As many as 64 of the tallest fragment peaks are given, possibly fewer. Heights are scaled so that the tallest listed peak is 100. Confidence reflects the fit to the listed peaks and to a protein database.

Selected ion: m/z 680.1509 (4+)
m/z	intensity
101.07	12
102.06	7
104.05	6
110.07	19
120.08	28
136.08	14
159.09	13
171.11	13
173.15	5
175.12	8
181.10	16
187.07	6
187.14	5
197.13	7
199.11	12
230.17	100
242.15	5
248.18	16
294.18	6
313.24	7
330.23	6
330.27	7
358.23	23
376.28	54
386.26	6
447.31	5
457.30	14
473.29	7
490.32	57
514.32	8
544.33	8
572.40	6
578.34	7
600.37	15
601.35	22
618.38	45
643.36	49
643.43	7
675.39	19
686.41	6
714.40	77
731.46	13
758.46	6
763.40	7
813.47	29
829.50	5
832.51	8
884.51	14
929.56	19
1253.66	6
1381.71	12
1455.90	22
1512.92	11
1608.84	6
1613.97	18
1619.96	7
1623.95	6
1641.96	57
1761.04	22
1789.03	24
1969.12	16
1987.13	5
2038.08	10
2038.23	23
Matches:
  (tmt)-QVGEAVATLK(tmt)GEFPTLQNK(tmt), near certain
Modified residues: a TMT 6/10/11-plex tag on the N-terminus, a TMT 6/10/11-plex tag on K10 and a TMT 6/10/11-plex tag on K19
Elemental formula: C114[13C]12H208N27[15N]3O35
Calculated mass: 2716.5732 Da
Precursor error: +0.5 ppm
Bonds covered: 17 of 18
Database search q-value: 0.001
Source protein: Sickle tail protein homolog (KIAA1217, Q5T5P2)
Position in protein: 760-778
Stretches of unproven order: T8-L9
Peak labels: 230.17: intact tag, 714.40: b5, 490.32: y2, 1641.96: b12, 376.28: y1, 643.36: b4, 618.38: y3, 813.47: b6, 120.08: imm(F), 1789.03: b13, 358.23: b1, 601.35: y3-NH3, 1761.04: a13, 1455.90: b10, 929.56: y6, 1613.97: a12, 181.10: PT-H2O internal, 1969.12: b15-H2O, 600.37: y3-H2O, 457.30: b2, 884.51: b7, 731.46: y4, 171.11: AV internal, 199.11: PT internal, 101.07: imm(Q), 1512.92: b11, 514.32: b3, 544.33: K(tmt)GE internal, 832.51: y5, 473.29: y2-NH3, 102.06: imm(E), 1619.96: y10, 643.43: ATLK(tmt) internal, 572.40: TLK(tmt) internal, 187.07: GE internal, 686.41: a5, 1623.95: b12-H2O, 330.23: a1, 242.15: LQ internal, 1987.13: b15

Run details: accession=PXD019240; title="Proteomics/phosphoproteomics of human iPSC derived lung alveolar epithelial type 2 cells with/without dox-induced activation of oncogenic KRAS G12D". Species: Homo sapiens. Recorded for this sample: strain: iPSC line with NKX2-1 GFP and SFTPC tdTomato reporters; material: iPSC-derived alveolar epithelial type 2 cells; genotype: doxycycline-inducible KRAS G12D in AAVS1; extract: whole proteome; tmt mix: doxycycline vs vehicle. Proteins were proteolysed with trypsin. What were the spectra measured on? Q Exactive HF-X. Where isotope peaks gave a fragment's charge, it was converted to its singly charged m/z.